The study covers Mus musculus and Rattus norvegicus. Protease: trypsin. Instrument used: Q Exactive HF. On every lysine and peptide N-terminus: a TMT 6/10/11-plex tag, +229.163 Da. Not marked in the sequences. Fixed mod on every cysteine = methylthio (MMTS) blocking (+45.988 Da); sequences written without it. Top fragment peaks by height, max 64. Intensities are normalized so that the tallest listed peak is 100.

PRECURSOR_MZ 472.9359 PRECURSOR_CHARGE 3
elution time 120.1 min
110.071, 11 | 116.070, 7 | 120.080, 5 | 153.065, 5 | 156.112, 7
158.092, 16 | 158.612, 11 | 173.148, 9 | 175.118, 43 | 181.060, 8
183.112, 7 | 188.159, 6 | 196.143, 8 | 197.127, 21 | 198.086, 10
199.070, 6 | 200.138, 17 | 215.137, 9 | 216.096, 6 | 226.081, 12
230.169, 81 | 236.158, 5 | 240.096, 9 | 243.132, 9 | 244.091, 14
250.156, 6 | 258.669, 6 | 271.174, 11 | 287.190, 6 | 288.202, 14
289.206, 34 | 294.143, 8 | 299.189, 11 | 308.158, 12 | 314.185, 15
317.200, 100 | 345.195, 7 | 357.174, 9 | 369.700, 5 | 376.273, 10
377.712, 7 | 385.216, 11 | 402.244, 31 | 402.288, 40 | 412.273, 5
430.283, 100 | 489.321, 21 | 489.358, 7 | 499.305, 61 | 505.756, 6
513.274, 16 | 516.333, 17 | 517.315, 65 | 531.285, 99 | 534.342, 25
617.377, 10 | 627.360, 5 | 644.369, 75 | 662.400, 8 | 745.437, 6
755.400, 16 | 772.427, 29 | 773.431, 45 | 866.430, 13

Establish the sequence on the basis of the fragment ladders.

The precursor appears at m/z 472.9359 with charge 3+; its neutral mass is 1415.786 Da.

y series, read from the C-terminus, beginning at water plus a proton (19.018):
y1 175.118: +156.100 = R
y2 288.202: +113.084 = L/I
y3 402.244: +114.042 = N
y4 531.285: +129.041 = E
y5 644.369: +113.084 = L/I
y6 772.427: +128.058 = Q
Difference between MH+ and the last y ion: 644.37 = an unresolved gap

b ladder from the N-terminus, baseline proton = 1.007:
b1 317.200: +316.193 = S with the terminal +229.16
b2 430.283: +113.083 = L/I
b3 517.315: +87.032 = S
b5 773.431: +256.116 = perhaps Q + Q

Across the two ladders, b 517.315 to the complement of y 772.427: 128.06 = Q

Matched peptide: SLSQQIENIR. Calculated mass: 1415.794 Da. Telling L from I takes more than these masses.

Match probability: 0.99
Fragment assignments: 175.118 (y1), 288.202 (y2), 402.244 (y3), 531.285 (y4), 644.369 (y5), 772.427 (y6), 317.200 (b1), 430.283 (b2), 517.315 (b3), 773.431 (b5), 158.092 (y1-NH3), 271.174 (y2-NH3), 385.216 (y3-NH3), 513.274 (y4-H2O), 755.400 (y6-NH3), 377.712 (y6-H2O++), 412.273 (b2-H2O), 499.305 (b3-H2O), 627.360 (b4-H2O), 289.206 (a1), 402.288 (a2), 489.321 (a3), 745.437 (a5), 198.086 (int SQ-H2O), 215.137 (int IE-CO), 216.096 (int SQ), 226.081 (int EN-H2O), 243.132 (int IE), 244.091 (int EN), 357.174 (int IEN), 230.169 (intact tag)